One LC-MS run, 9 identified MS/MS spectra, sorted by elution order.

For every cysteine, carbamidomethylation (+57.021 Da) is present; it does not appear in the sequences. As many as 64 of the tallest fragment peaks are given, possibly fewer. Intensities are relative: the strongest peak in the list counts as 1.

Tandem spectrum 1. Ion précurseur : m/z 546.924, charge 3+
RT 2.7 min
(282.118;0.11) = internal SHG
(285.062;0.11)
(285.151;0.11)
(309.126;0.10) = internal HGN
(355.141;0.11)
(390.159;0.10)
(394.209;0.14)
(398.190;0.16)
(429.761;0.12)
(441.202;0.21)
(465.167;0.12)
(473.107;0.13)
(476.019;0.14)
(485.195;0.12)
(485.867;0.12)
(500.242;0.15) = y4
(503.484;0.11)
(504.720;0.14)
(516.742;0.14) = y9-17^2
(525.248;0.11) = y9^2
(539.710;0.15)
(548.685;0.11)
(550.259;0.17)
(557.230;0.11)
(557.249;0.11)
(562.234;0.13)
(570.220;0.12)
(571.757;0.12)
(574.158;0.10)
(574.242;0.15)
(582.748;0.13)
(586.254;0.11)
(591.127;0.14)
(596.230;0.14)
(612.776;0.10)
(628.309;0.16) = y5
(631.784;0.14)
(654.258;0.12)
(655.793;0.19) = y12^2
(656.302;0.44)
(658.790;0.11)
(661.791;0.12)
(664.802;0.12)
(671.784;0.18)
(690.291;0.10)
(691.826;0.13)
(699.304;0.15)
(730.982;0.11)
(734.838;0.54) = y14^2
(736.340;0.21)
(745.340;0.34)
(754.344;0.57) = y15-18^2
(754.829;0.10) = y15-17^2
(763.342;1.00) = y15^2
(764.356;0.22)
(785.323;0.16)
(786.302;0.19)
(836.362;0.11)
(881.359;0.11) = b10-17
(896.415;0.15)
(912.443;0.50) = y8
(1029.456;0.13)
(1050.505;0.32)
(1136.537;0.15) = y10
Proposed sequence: LGSASSSHGNIQESHK
Estimated confidence: fairly high, 90%
Other candidates: none
Elemental formula: C66H107N23O26; Theoretical neutral mass: 1637.7758 Da; Bonds covered: 8 of 15; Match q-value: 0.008; Measured neutral mass: 1637.750 Da

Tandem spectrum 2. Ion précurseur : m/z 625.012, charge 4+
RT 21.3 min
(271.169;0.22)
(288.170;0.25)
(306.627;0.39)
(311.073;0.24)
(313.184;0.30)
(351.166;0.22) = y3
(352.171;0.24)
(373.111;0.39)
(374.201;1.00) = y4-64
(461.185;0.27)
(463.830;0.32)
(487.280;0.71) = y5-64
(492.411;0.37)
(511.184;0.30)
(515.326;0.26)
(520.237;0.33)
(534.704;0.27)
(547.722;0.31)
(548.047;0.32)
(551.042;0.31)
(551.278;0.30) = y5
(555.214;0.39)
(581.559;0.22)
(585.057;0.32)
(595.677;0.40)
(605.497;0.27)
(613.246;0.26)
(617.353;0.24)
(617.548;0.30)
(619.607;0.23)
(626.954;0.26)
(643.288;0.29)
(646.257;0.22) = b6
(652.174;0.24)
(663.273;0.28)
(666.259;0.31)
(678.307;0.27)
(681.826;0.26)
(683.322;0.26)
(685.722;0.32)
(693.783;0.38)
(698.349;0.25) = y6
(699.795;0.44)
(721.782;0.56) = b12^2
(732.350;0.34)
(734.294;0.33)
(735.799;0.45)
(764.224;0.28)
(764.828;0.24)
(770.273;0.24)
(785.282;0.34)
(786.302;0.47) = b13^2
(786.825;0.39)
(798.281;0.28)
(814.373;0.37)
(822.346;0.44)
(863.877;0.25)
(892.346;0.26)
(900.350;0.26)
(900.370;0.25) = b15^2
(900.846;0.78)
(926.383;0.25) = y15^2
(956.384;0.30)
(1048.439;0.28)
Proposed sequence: SDKGEEQCQDHQELDFISGM(+15.99)K
Estimated confidence: fairly high, 90%
Other candidates: none
Elemental formula: C101H157N29O41S2; Theoretical neutral mass: 2496.0533 Da; Bonds covered: 6 of 20; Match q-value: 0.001; Measured neutral mass: 2496.019 Da

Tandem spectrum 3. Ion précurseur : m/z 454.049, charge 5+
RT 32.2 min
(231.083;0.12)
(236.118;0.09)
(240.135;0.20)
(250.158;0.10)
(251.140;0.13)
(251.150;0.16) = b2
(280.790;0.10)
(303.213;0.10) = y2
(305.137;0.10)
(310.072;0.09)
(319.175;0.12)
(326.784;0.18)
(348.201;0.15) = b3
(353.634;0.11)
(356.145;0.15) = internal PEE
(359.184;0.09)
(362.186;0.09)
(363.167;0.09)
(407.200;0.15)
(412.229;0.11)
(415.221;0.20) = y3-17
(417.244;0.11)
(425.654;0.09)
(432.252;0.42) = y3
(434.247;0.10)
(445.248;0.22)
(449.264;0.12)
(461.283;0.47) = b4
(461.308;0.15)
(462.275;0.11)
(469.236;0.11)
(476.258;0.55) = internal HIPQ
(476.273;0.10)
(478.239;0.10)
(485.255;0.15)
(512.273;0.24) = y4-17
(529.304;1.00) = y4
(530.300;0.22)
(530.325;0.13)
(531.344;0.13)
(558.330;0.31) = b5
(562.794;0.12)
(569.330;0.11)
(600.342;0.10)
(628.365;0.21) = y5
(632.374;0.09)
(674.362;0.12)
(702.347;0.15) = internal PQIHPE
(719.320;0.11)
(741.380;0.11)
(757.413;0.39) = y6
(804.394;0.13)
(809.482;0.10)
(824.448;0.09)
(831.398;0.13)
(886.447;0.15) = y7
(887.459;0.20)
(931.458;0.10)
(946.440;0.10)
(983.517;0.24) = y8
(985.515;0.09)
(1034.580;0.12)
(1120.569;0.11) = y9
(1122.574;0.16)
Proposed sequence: HIPIPHIPQIHPEEVPEKR
Estimated confidence: high, 99%
Other candidates: none
Elemental formula: C104H164N30O27; Theoretical neutral mass: 2265.2382 Da; Bonds covered: 12 of 18; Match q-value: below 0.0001; Measured neutral mass: 2265.209 Da

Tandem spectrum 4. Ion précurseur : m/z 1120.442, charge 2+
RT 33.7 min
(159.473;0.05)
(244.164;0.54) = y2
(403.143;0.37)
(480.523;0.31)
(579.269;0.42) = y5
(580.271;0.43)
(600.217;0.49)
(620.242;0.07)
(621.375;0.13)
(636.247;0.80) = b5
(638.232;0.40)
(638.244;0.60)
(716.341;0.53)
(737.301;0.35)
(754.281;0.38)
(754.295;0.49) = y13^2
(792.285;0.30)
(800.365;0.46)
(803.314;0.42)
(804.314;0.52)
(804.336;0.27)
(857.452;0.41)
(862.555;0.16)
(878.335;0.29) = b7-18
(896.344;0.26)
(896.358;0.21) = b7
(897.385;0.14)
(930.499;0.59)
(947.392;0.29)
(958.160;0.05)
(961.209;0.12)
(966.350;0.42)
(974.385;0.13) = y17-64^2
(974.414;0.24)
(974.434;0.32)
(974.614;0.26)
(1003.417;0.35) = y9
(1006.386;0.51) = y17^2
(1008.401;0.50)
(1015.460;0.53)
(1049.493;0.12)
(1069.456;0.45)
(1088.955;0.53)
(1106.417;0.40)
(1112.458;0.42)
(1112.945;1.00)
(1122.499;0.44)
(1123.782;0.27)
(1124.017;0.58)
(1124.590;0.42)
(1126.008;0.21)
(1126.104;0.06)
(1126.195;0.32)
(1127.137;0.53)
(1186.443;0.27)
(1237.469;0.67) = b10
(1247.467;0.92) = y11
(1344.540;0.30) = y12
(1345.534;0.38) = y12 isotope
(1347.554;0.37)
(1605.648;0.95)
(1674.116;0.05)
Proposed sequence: VEDYEPYPDEGM(+15.99)GYGDYPK
Estimated confidence: fairly high, 90%
Other candidates: none
Elemental formula: C100H134N20O37S; Theoretical neutral mass: 2238.8939 Da; Bonds covered: 8 of 18; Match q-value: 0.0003; Measured neutral mass: 2238.869 Da

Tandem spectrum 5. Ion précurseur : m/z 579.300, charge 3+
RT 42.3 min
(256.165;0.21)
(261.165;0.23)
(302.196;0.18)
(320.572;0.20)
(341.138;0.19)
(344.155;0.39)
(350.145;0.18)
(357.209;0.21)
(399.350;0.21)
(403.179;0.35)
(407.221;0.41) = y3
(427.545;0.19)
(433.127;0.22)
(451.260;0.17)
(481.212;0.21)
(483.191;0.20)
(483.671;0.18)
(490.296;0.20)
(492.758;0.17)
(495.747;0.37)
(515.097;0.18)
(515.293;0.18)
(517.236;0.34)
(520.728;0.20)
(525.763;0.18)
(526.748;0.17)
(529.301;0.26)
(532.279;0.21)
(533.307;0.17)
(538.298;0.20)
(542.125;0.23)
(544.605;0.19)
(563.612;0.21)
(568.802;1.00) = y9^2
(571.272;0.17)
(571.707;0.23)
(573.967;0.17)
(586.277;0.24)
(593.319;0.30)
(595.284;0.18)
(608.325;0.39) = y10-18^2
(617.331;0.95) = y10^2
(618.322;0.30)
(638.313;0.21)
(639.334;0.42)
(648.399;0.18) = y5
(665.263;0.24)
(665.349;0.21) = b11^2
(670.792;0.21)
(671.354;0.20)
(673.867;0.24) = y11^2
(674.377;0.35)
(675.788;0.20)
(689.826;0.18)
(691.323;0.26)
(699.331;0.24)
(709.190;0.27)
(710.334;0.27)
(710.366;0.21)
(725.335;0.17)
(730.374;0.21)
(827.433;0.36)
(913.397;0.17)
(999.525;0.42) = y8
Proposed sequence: EPYIPHYTSLKPYK
Estimated confidence: fairly high, 90%
Other candidates: none
Elemental formula: C84H122N18O22; Theoretical neutral mass: 1734.8981 Da; Bonds covered: 6 of 13; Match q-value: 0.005; Measured neutral mass: 1734.878 Da

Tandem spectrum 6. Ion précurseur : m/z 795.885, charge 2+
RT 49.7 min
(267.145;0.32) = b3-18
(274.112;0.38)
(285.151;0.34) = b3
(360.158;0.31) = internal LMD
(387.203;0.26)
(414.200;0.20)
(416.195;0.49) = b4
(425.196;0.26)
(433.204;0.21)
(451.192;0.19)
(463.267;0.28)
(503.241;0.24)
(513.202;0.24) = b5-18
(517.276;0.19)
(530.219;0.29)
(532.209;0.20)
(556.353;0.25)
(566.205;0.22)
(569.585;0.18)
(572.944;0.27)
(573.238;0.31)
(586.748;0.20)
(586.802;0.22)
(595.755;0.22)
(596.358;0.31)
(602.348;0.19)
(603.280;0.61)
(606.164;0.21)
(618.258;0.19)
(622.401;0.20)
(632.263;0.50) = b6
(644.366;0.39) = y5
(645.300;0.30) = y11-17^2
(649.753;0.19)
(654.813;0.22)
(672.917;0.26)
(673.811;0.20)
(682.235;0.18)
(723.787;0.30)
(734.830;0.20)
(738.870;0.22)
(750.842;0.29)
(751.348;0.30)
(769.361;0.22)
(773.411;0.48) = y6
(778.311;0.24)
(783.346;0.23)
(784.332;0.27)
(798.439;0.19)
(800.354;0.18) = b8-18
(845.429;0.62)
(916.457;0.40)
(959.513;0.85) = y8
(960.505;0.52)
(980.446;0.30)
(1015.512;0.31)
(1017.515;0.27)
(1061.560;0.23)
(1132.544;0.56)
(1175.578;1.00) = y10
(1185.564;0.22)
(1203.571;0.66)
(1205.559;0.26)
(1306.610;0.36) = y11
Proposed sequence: GNLMDTSVEQDLIR
Estimated confidence: fairly high, 90%
Other candidates: none
Elemental formula: C65H111N19O25S; Theoretical neutral mass: 1589.7719 Da; Bonds covered: 5 of 13; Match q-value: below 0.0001; Measured neutral mass: 1589.755 Da

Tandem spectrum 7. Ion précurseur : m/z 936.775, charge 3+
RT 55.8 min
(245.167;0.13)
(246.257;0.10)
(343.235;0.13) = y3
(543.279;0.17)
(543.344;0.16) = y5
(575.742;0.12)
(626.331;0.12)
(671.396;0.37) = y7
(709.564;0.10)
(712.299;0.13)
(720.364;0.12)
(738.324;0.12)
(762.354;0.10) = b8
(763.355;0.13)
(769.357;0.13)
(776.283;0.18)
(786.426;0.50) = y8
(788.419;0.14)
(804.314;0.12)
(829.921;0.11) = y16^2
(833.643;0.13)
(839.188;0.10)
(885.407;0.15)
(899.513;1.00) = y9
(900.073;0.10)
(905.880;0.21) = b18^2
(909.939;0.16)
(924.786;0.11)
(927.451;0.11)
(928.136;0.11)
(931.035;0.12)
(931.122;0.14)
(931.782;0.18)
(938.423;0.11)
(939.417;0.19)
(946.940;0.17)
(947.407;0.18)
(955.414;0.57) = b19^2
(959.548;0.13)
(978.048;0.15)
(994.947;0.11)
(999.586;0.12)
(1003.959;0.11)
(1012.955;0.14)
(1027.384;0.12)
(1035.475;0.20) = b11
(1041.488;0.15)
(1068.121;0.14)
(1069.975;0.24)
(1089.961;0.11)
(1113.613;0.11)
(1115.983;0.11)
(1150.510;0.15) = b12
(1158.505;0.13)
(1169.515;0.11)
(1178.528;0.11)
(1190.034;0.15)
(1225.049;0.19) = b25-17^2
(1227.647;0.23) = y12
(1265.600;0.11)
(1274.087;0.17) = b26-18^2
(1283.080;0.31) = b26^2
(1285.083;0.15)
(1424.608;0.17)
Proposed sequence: KTEGSTGTSSVDWSSADNVLDGASLVPK
Estimated confidence: fairly high, 90%
Other candidates: none
Elemental formula: C118H190N32O47; Theoretical neutral mass: 2807.3461 Da; Bonds covered: 11 of 27; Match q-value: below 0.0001; Measured neutral mass: 2807.303 Da

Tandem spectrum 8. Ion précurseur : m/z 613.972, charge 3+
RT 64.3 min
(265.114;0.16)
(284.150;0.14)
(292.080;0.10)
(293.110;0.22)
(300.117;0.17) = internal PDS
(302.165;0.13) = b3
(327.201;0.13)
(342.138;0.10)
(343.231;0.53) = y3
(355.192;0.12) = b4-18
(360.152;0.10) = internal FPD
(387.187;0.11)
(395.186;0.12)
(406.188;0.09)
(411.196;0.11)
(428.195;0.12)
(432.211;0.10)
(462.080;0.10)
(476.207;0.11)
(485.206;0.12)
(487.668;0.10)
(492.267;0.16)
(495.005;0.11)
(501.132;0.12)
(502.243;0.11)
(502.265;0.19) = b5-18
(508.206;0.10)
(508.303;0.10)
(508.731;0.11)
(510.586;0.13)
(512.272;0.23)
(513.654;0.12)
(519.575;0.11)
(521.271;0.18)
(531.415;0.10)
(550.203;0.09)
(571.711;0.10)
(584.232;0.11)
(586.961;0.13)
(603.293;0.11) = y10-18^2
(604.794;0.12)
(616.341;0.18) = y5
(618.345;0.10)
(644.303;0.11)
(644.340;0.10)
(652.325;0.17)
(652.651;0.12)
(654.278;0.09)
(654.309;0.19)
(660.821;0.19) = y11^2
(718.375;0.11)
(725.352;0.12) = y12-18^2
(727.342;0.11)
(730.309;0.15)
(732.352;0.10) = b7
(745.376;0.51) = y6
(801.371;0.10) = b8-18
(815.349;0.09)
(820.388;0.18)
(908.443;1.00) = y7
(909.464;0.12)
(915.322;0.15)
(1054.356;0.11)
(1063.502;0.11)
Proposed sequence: LTSAFPDSLYECLPVK
Estimated confidence: fairly high, 90%
Other candidates: none
Elemental formula: C84H130N18O26S; Theoretical neutral mass: 1838.9124 Da; Bonds covered: 7 of 15; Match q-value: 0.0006; Measured neutral mass: 1838.894 Da

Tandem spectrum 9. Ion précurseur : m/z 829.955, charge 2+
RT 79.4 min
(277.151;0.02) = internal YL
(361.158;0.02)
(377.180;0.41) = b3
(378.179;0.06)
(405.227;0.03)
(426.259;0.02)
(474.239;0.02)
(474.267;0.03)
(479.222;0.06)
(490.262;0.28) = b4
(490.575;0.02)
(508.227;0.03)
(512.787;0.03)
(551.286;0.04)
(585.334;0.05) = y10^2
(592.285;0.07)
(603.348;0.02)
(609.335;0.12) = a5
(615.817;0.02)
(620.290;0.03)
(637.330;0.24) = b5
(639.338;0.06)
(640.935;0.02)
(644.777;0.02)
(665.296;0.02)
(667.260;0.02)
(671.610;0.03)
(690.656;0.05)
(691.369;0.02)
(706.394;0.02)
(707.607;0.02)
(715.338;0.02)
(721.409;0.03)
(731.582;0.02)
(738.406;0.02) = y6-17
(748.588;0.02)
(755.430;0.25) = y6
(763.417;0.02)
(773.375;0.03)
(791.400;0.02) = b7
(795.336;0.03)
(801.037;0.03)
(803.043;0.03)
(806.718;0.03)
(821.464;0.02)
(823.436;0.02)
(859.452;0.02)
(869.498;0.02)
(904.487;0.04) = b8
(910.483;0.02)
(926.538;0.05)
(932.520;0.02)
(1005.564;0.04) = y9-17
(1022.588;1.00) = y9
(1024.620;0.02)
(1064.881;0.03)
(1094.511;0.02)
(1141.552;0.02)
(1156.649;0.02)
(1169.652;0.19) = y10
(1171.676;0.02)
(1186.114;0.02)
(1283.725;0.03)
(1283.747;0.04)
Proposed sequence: NVYLFPGIPELLQR
Estimated confidence: fairly high, 90%
Other candidates: none
Elemental formula: C79H123N19O20; Theoretical neutral mass: 1657.9192 Da; Bonds covered: 5 of 13; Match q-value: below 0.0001; Measured neutral mass: 1657.895 Da

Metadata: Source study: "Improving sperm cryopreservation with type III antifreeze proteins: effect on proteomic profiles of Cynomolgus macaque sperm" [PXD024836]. The sample: organism: Macaca fascicularis; material: sperm. The sample was digested using trypsin. The mass spectrometer was timsTOF Pro.